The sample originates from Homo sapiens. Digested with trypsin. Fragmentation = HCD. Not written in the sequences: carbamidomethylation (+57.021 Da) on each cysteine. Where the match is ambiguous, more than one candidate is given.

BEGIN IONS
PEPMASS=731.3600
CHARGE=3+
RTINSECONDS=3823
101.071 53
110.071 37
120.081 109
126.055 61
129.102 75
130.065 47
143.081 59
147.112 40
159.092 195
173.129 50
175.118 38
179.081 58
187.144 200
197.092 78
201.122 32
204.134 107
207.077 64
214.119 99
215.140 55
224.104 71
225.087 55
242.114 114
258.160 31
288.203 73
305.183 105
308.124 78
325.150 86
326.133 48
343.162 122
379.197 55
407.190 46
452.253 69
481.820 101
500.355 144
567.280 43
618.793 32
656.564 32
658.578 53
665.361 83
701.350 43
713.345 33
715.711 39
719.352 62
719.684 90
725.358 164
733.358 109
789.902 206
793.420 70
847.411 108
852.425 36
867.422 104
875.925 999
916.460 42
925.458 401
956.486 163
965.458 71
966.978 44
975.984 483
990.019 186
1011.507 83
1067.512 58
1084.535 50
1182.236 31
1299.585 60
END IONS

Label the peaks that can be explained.
Q immonium = 101.071 | F immonium = 120.081 | y(1)-H2O+ = 129.102 | a(1)+ = 143.081 | y(1)+ = 147.112 | TV-CO internal = 173.129 | TV internal = 201.122 | y(2)+ = 204.134 | a(2)+ = 214.119 | b(2)-H2O+ = 224.104 | b(2)-NH3+ = 225.087 | b(2)+ = 242.114 | y(3)+ = 305.183 | b(3)-H2O+ = 325.150 | b(3)-NH3+ = 326.133 | b(3)+ = 343.162 | y(4)+ = 452.253 | y(5)+ = 567.280 | p-H2O+++ = 725.358 | y(13)++ = 733.358 | y(14)++ = 789.902 | y(15)++ = 847.411 | y(16)-NH3++ = 867.422 | y(16)++ = 875.925 | y(17)-H2O++ = 916.460 | y(17)++ = 925.458 | y(18)-H2O++ = 966.978 | y(18)++ = 975.984 | y(19)++ = 1011.507

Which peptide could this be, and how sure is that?
(+42.01)-QATVGDINTERPGMLDFTGK [very high]

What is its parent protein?
Acyl-CoA-binding protein (DBI, P07108), residues 34 to 53.

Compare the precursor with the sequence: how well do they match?
Theoretical m/z = 731.3599, thus error = +0.1 ppm.

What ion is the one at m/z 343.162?
m/z 343.162 is identified as b(3)+, representing the first 3 residues (QAT), charge 1+.